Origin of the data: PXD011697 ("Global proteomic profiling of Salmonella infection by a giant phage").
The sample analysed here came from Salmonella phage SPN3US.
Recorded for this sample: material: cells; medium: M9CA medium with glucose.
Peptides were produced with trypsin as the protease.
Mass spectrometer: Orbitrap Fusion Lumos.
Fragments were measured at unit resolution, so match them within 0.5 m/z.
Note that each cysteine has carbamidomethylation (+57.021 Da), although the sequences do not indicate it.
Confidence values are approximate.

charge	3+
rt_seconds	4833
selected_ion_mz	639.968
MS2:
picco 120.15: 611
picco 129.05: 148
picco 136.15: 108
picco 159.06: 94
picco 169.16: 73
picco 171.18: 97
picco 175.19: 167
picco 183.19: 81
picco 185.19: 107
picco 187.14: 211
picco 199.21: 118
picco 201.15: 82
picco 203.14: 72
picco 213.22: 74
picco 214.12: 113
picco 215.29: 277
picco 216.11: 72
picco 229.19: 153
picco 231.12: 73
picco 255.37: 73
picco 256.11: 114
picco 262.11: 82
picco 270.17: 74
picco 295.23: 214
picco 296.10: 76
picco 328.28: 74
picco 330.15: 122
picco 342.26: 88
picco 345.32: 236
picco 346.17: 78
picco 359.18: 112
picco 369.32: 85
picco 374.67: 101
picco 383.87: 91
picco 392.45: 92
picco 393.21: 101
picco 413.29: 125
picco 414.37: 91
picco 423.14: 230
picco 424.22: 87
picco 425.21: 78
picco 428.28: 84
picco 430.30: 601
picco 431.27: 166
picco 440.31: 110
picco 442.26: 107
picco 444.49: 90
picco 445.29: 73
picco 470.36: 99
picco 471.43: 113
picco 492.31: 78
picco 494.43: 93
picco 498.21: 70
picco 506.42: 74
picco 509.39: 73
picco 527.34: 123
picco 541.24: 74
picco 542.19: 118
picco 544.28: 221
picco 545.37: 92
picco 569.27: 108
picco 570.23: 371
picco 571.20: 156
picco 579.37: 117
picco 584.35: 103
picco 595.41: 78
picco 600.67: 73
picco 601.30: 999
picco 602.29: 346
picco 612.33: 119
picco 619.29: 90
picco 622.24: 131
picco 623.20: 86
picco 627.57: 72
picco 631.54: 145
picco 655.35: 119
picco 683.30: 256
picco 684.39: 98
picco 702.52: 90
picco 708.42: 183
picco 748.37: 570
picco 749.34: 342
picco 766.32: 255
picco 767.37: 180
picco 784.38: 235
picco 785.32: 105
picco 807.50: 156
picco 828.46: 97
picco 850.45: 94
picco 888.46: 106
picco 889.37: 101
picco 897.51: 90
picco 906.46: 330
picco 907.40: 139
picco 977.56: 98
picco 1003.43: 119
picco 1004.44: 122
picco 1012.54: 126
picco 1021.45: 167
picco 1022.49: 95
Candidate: M[Oxidation]M[Oxidation]QFLTLDGTFGNPASR
How sure: near certain
Matched intensity: 47%; Bond coverage: 12 of 16; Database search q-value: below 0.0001; Measured neutral mass: 1916.882 Da; Order not fixed by the main ion series: M1-Q3, G9-T10, P14-A15
Peak labels:
ion	m/z
y1+	175.19
y2+	262.11
y4+	430.30
y5+	544.28
y6+	601.30
y7+	748.37
y9+	906.46
y10+	1021.45
b3+	423.14
b4+	570.23
b5+	683.30
b6+	784.38
b7+	897.51
b8+	1012.54
b6-H2O+	766.32
a5+	655.35
imm F	120.15
b3+ iso1	424.22
y4+ iso1	431.27
y5+ iso1	545.37
b4+ iso1	571.20
y6+ iso1	602.29
b5+ iso1	684.39
y7+ iso1	749.34
b6+ iso1	785.32
y9+ iso1	907.40
y10+ iso1	1022.49